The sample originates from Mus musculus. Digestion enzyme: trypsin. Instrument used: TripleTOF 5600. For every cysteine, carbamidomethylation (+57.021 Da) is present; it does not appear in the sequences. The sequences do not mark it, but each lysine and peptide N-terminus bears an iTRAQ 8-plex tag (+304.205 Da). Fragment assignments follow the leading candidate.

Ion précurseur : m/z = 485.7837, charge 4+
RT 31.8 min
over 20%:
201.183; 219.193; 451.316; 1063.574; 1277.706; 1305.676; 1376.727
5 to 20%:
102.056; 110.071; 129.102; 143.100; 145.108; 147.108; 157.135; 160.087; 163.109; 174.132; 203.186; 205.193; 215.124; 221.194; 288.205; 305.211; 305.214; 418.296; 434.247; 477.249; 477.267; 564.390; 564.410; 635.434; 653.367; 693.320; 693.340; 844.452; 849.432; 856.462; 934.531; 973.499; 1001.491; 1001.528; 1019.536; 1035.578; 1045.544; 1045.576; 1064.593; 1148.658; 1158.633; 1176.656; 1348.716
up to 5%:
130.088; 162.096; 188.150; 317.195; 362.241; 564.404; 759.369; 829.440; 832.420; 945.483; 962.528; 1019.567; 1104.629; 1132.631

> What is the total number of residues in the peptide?
Number of residues: 12.

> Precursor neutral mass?
Taking the proton mass 1.00728 off the m/z and then multiplying by 4 gives 1939.106 Da.

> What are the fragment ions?
451.32 y1, 564.40 y2, 635.43 y3, 362.24 b1, 477.27 b2, 693.34 b4, 849.43 b5, 962.53 b6, 1063.57 b7, 1176.66 b8, 1305.68 b9, 1376.73 b10, 832.42 b5-NH3, 945.48 b6-NH3, 1045.54 b7-H2O, 1158.63 b8-H2O, 934.53 a6, 1035.58 a7, 1148.66 a8, 1277.71 a9, 102.06 immonium E, 305.21 tag ion

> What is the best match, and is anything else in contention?
GDTDRLTLEALK - 99%

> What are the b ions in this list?
b1, b2, b4, b5, b6, b7, b8, b9 and b10.

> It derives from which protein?
Arpin (Arpin, Q9D0A3), residues 106 to 117.

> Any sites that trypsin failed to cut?
1: after R5.